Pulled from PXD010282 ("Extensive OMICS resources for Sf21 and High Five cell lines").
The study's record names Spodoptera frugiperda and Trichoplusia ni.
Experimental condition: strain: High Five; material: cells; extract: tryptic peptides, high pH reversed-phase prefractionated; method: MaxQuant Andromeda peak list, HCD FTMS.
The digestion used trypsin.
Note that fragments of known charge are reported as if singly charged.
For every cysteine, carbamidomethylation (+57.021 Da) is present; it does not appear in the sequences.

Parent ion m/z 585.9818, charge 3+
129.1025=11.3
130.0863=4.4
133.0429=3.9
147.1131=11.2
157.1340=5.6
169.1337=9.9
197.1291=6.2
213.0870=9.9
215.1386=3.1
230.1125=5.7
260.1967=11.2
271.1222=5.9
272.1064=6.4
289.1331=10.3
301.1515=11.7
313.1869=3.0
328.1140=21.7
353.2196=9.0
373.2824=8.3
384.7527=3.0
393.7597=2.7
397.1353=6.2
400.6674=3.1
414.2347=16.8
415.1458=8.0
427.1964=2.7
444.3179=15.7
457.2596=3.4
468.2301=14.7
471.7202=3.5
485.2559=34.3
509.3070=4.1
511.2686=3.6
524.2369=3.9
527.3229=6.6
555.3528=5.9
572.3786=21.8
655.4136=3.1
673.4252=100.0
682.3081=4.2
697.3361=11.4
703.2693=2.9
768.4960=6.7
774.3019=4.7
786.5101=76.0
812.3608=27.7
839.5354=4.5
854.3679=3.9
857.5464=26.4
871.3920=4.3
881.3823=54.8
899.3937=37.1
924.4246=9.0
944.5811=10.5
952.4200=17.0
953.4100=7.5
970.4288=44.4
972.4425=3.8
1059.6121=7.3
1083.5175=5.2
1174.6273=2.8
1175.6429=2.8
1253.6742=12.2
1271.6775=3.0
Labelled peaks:
| m/z | ion |
|---|---|
| 147.1131 | y1 +K |
| 260.1967 | y2 +L |
| 373.2824 | y3 +L |
| 444.3179 | y4 +A |
| 572.3786 | y5 +Q |
| 673.4252 | y6 +T |
| 786.5101 | y7 +L |
| 393.7597 | y7^2 |
| 857.5464 | y8 +A |
| 944.5811 | y9 +S |
| 1059.6121 | y10 +D |
| 1174.6273 | y11 +D |
| 1271.6775 | y12 +P |
| 289.1331 | b2 +CK |
| 485.2559 | b4 +PV |
| 697.3361 | b6 +PD |
| 812.3608 | b7 +D |
| 899.3937 | b8 +S |
| 970.4288 | b9 +A |
| 1083.5175 | b10 +L |
| 129.1025 | y1-H2O |
| 130.0863 | y1-NH3 |
| 555.3528 | y5-NH3 |
| 655.4136 | y6-H2O |
| 768.4960 | y7-H2O |
| 384.7527 | y7-H2O^2 |
| 839.5354 | y8-H2O |
| 1253.6742 | y12-H2O |
| 271.1222 | b2-H2O |
| 272.1064 | b2-NH3 |
| 468.2301 | b4-NH3 |
| 881.3823 | b8-H2O |
| 952.4200 | b9-H2O |
| 953.4100 | b9-NH3 |
| 133.0429 | a1 |
| 457.2596 | a4 |
| 169.1337 | int(PV-CO) |
| 197.1291 | int(PV) |
| 213.0870 | int(PD) |
| 215.1386 | int(LT) |
| 230.1125 | int(TQ) |
| 301.1515 | int(TQA) |
| 313.1869 | int(QAL) |
| 328.1140 | int(PDD) |
| 414.2347 | int(ALTQ) |
| 415.1458 | int(PDDS) |
| 524.2369 | int(PVPDD) |
Likeliest peptide: CKPVPDDSALTQALLK
Posterior probability: 99%
Modified residues: only the fixed ones; Elemental formula: C76H130N20O25S; Precursor mass error: -0.1 ppm; Matched intensity: 90%; Backbone bonds with an ion: 13 of 15; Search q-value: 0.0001; Organism: Trichoplusia ni; Observed mass: 1754.924 Da